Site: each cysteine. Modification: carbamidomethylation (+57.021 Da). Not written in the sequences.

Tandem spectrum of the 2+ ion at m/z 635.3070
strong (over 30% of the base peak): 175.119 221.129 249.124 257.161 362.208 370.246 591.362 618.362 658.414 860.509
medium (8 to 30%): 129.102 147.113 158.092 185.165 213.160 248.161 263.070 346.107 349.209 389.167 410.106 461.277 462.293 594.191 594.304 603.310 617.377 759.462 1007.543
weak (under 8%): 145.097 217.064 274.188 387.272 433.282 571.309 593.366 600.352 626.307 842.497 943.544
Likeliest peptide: M[Oxidation]DM[Oxidation]TTPVLTTK, probability 0.99
PTMs: oxidation on M1 and oxidation on M3
Elemental formula: C52H92N12O20S2
Calculated mass: 1268.5992 Da
Precursor error: +0.2 ppm
Share of listed intensity explained: 34%
Organism: Pisum sativum
Neutral mass: 1268.599 Da
What each peak is: y1-H2O = 129.102 | y1 = 147.113 | y2 = 248.161 | b2 = 263.070 | b3-CH4SO = 346.107 | y3 = 349.209 | b3 = 410.106 | y4 = 462.293 | b5-H2O = 594.191 | parent-CH4SO++ = 603.310 | parent-H2O++ = 626.307 | y6 = 658.414 | y7 = 759.462 | y8-H2O = 842.497 | y8 = 860.509 | y9-CH4SO = 943.544 | y9 = 1007.543

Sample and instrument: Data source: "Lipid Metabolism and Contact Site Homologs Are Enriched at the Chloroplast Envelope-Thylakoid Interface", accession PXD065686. The material is from Lathyrus oleraceus. The sample: material: chloroplast membrane fraction; extract: sucrose gradient membrane fraction, in-gel tryptic digest. Protein cleavage by trypsin. The experiment used Orbitrap Eclipse as its mass spectrometer.